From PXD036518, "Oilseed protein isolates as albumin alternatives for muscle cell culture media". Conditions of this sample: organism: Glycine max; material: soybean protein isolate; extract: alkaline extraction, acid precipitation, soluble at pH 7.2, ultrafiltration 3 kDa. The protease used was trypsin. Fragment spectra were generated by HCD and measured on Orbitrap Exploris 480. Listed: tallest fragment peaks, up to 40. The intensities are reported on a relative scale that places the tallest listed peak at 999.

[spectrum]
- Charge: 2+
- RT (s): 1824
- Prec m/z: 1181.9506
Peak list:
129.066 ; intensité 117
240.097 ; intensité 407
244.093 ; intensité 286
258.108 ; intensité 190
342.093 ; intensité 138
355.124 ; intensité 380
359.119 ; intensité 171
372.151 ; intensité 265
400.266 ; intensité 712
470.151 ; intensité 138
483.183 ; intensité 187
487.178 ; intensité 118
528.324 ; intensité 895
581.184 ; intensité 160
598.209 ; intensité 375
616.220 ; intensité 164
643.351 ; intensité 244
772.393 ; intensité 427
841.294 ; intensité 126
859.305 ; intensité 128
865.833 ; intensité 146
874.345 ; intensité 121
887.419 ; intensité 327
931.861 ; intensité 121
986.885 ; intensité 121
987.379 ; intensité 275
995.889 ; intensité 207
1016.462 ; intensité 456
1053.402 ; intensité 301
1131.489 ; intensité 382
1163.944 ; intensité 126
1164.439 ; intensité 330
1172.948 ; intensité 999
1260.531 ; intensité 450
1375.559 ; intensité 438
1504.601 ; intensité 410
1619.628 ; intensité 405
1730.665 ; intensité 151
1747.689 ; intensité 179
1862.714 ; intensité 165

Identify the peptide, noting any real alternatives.
1) EQDQDQDEDEDEDEDQPRK (confident)

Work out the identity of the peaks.
240.097 → b2-H2O
244.093 → int(QD)
258.108 → b2
355.124 → b3-H2O
359.119 → int(DQD)
372.151 → int(QDQ)
400.266 → y3
483.183 → b4-H2O
487.178 → int(QDQD)
528.324 → y4
598.209 → b5-H2O
616.220 → b5
643.351 → y5
772.393 → y6
841.294 → b7-H2O
859.305 → b7
865.833 → y14-NH3²⁺
874.345 → y14²⁺
887.419 → y7
931.861 → y15²⁺
986.885 → y16-H2O²⁺
987.379 → y16-NH3²⁺
995.889 → y16²⁺
1016.462 → y8
1053.402 → y17²⁺
1131.489 → y9
1172.948 → parent-H2O²⁺
1260.531 → y10
1375.559 → y11
1504.601 → y12
1619.628 → y13
1730.665 → y14-NH3
1747.689 → y14
1862.714 → y15